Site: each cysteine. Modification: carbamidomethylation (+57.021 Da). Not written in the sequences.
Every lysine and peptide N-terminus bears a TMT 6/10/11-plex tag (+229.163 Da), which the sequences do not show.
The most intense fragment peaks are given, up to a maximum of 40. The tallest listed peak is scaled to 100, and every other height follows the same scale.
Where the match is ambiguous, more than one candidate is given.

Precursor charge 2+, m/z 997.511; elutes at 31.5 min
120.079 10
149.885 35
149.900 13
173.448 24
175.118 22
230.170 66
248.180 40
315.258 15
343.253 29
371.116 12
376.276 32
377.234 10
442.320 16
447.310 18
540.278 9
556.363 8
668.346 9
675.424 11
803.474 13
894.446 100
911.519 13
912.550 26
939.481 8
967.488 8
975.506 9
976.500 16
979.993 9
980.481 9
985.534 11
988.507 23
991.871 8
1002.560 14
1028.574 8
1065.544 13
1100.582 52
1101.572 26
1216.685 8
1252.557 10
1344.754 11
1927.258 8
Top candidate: LVNSVENDPEQFFAR
Reliability: 99%
Formula: C86[13C]4H137N22[15N]O28 | Theoretical neutral mass: 1993.0108 Da | Share of listed intensity explained: 48% | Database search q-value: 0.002 | Neutral mass: 1993.007 Da | Residues whose order the peaks leave open: S4-V5, E6-N7, P9-E10, Q11-A14
Ions assigned: 120.079: imm(F), 175.118: y(1), 230.170: whole tag, 315.258: a(1), 343.253: b(1), 442.320: b(2), 556.363: b(3), 668.346: y(5), 894.446: y(7), 985.534: b(7), 988.507: precursor-H2O++, 1100.582: b(8), 1252.557: y(10)

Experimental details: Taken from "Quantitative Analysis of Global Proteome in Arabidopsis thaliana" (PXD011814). Species of origin: Arabidopsis thaliana. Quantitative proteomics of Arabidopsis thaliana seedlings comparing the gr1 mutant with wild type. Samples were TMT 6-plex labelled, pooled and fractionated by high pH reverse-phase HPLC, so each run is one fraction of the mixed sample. Liquid nitrogen grinding, urea lysis, TCA precipitation, trypsin digestion, TMT 6-plex labelling, high pH RP-HPLC into 18 fractions, nanoLC-MS/MS on Q Exactive with EASY-nLC 1000. Protein digestion was performed with trypsin. Peptides were fragmented with HCD and the spectra were recorded on Q Exactive.